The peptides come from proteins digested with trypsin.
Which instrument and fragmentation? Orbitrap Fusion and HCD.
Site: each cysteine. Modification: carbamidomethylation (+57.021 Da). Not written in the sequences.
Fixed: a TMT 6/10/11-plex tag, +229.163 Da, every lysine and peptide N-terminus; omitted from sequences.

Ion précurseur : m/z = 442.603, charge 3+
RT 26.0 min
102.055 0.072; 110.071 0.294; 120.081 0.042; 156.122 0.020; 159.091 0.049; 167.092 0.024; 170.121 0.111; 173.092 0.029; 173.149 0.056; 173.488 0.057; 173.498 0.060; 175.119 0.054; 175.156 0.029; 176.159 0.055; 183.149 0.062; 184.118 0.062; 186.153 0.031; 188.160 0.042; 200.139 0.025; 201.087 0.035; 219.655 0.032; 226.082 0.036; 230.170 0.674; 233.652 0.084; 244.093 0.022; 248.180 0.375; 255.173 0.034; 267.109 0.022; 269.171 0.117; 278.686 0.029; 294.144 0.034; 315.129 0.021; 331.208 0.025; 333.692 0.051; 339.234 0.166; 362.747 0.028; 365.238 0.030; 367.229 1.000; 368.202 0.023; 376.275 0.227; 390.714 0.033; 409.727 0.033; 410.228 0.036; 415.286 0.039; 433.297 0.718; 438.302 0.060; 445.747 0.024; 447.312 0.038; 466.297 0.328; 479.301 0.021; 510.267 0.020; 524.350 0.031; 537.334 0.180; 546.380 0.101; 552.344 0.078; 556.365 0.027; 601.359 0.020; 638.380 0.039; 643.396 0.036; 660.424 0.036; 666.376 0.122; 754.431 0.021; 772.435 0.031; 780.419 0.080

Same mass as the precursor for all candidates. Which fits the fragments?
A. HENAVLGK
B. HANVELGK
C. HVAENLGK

Answer: C (HVAENLGK). How many b and y ions match? 7 for A, 7 for B and 14 for C.

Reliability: 99%
Labelled peaks:
  367.229 b1
  433.297 y2
  230.170 intact tag
  466.297 b2
  110.071 imm H
  376.275 y1
  537.334 b3
  339.234 a1
  666.376 b4
  269.171 b3 2+
  546.380 y3
  233.652 b2 2+
  780.419 b5
  102.055 imm E
  184.118 b1 2+
  438.302 a2
  333.692 b4 2+
  638.380 a4
  415.286 y2-H2O
  226.082 EN-H2O internal
  660.424 y4
  643.396 y4-NH3
  201.087 AE internal
  390.714 b5 2+
  772.435 y5-NH3
  173.092 AE-CO internal
  244.093 EN internal
  315.129 AEN internal